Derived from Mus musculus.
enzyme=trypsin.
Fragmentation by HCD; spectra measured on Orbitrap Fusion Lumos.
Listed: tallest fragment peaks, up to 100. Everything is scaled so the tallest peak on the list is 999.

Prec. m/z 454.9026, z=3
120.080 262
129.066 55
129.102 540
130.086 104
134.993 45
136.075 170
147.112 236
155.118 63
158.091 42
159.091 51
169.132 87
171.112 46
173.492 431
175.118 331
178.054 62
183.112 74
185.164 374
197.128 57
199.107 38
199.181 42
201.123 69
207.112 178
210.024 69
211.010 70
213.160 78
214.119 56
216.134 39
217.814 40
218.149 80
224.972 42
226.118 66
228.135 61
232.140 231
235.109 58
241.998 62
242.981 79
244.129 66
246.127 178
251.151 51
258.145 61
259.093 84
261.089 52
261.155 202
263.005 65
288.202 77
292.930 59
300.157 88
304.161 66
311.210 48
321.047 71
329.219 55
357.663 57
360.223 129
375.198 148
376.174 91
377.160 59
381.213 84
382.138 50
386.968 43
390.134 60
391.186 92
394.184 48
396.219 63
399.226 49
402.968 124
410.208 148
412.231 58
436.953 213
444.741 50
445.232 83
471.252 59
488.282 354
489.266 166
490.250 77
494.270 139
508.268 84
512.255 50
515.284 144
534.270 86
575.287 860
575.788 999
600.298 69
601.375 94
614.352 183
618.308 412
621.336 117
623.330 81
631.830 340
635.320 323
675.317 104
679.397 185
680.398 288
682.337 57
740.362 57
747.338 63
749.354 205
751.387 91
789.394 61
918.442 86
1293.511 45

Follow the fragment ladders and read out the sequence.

The precursor ion (m/z 454.9026, charge 3+) has a neutral mass of 1361.686 Da.

y ions read from the C-terminal end; the starting point is water plus a proton (19.018):
y1 147.112: +128.094 = K
y2 261.155: +114.043 = N
y3 360.223: +99.068 = V
y4 489.266: +129.043 = E
y5 618.308: +129.042 = E
y6 749.354: +131.046 = M
Last y -> MH+ (whole peptide): 613.34 = a gap (residues unknown)

b ions read from the N-terminal end; the starting point is a proton (1.007):
b2 216.134: +215.127 = a mass that would fit K + S
b3 329.219: +113.085 = L/I
b 515.284: +186.065 = a mass that would fit W, or A + D, or E + G
b 614.352: +99.068 = V

So far the sequence reads {215.127}L{186.065}VMEEVNK, with masses in place of the unread parts. Mass does not tell L from I, so L stands for either.

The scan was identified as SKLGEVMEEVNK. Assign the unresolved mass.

- SK: calculated 215.127, observed 215.127
- GE: calculated 186.064, observed 186.065
Calculated mass 1361.686 Da; observed 1361.686 Da.

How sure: firm, 99%
Fragment matches: 129.10 [y1-H2O]; 130.09 [y1-NH3]; 147.11 [y1]; 199.11 [b2-NH3]; 216.13 [b2]; 244.13 [y2-NH3]; 258.15 [b5++]; 261.16 [y2]; 311.21 [b3-H2O]; 329.22 [b3]; 360.22 [y3]; 471.25 [y4-H2O]; 489.27 [y4]; 515.28 [b5]; 600.30 [y5-H2O]; 614.35 [b6]; 618.31 [y5]; 749.35 [y6]